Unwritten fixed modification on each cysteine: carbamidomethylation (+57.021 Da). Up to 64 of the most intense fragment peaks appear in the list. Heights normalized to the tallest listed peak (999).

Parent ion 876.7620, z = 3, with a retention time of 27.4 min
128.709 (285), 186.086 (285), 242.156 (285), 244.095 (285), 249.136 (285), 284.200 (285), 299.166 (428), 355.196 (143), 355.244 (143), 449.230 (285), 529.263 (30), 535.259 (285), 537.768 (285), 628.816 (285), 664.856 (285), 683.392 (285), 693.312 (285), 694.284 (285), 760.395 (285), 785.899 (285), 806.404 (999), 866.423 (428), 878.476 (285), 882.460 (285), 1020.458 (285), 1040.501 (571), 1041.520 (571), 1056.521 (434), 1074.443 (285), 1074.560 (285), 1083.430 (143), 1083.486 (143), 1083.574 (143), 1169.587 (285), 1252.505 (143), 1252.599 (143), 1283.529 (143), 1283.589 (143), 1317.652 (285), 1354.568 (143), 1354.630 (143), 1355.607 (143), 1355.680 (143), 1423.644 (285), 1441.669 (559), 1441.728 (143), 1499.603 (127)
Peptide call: GHSHIVQDVTISADGAYALSASWDK 0.90
Monoisotopic mass: 2627.2616 Da
Explained intensity: 40%
Backbone bonds with an ion: 8 of 24
Order not shown by the fragments: G1-T10, D14-A16, Y17-A18, S20-A21, S22-K25
Assigned peaks:
128.709 285 ?
186.086 285 ?
242.156 285 ?
244.095 285 int. ADG
249.136 285 ?
284.200 285 ?
299.166 428 ?
355.196 143 ?
355.244 143 ?
449.230 285 ?
529.263 30 b10-NH3²⁺
535.259 285 y4
537.768 285 b10²⁺
628.816 285 b12-H2O²⁺
664.856 285 ?
683.392 285 ?
693.312 285 y6
694.284 285 ?
760.395 285 ?
785.899 285 b16-H2O²⁺
806.404 999 y7
866.423 428 ?
878.476 285 ?
882.460 285 ?
1020.458 285 ?
1040.501 571 y9
1041.520 571 ?
1056.521 434 b10-H2O
1074.443 285 ?
1074.560 285 ?
1083.430 143 ?
1083.486 143 ?
1083.574 143 ?
1169.587 285 b11-H2O
1252.505 143 ?
1252.599 143 ?
1283.529 143 ?
1283.589 143 y12
1317.652 285 ?
1354.568 143 ?
1354.630 143 y13
1355.607 143 ?
1355.680 143 ?
1423.644 285 y14-H2O
1441.669 559 y14
1441.728 143 ?
1499.603 127 ?

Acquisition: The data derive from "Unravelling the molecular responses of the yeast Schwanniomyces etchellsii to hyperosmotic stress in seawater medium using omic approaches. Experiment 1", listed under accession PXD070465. Cleavage enzyme: trypsin. For these measurements the instrument was TripleTOF 6600+.